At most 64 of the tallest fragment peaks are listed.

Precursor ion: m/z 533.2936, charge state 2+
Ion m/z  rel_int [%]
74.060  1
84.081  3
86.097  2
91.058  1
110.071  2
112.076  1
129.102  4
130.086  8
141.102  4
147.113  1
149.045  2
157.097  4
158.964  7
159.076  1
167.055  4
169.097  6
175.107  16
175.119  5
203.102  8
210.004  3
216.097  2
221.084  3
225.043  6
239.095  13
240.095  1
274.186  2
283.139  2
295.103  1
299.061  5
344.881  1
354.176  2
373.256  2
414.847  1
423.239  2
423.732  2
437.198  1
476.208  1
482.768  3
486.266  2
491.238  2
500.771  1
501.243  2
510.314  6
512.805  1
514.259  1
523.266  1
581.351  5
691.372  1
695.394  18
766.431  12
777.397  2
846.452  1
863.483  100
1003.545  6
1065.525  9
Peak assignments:
y1	175.12
y2	274.19
y3	373.26
y4	510.31
y5	581.35
y6	695.39
y7	766.43
y8	863.48
y9^2	482.77
b2	203.10
y8-17	846.45
y8-17^2	423.73
a1	74.06
a2	175.11
internal PA-28	141.10
internal PA	169.10
internal PAN	283.14
internal PANA	354.18
internal PANAH	491.24
imm. H	110.07
Match: TTPANAHVVR, 99%
Chemical formula: C45H76N16O14; Theoretical neutral mass: 1064.5727 Da; Error: -0.0 ppm; Intensity explained: 65%; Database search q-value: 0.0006; Protein match: Uncharacterized protein (NVIE_016740, A0A060HS03); Position in protein: 131-140; Neutral mass: 1064.573 Da; Peptide ends: one end was not made by the enzyme; Order taken from the database: none

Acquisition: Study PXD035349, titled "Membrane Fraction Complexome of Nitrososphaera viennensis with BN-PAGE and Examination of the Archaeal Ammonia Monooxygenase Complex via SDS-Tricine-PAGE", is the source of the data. Species of origin: Nitrososphaera viennensis EN76. The study characterises the membrane protein complexes of the ammonia-oxidizing archaeon Nitrososphaera viennensis to determine the subunit composition of the ammonia monooxygenase (AMO) complex. Membrane proteins from bioreactor-grown cells were separated by blue native PAGE, and gel bands were analysed by proteomics. The main AMO band was further resolved by SDS-Tricine-PAGE, and an AmoC band was digested with trypsin, chymotrypsin or GluC to distinguish AmoC homologs. Experimental condition: strain: EN76; material: membrane fraction; medium: freshwater medium with ammonium chloride and pyruvate; setting: continuous bioreactor culture; extract: n-dodecyl-beta-D-maltoside solubilised membrane proteins, gel bands. The protease used was trypsin. The mass spectrometer was Q Exactive HF. Fragment m/z values are singly charged equivalents where a charge could be assigned, and as recorded otherwise.